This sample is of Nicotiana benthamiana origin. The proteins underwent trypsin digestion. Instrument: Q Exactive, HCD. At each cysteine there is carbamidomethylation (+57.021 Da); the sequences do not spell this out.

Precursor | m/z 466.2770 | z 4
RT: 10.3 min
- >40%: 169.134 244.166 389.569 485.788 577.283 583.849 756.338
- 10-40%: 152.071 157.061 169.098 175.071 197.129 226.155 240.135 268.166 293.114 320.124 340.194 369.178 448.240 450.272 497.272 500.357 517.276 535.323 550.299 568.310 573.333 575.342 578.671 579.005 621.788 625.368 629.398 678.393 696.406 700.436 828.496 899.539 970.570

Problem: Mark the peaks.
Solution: 244.166 y2 | 500.357 y4 | 629.398 y5 | 700.436 y6 | 828.496 y8 | 899.539 y9 | 450.272 y9^2 | 970.570 y10 | 485.788 y10^2 | 535.323 y11^2 | 583.849 y12^2 | 389.569 y12^3 | 578.671 y18^3 | 226.155 b2 | 497.272 b5 | 625.368 b6 | 696.406 b7 | 240.135 b5-H2O^2 | 678.393 b7-H2O | 340.194 b7-NH3^2 | 169.098 int. PA | 169.134 int. PV-CO | 197.129 int. PV | 268.166 int. APV | 369.178 int. PAAE | 568.310 int. PAAEKA | 579.005 y18^3 13C

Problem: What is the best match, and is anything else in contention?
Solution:
- KPAAEKAPVAAGAAEKKPK, almost certain, 99%

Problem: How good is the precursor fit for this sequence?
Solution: The error is +0.2 ppm, given a calculated m/z of 466.2769.

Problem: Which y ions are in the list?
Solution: y2, y4, y5, y6, y8, y9, y10, y11, y12 and y18.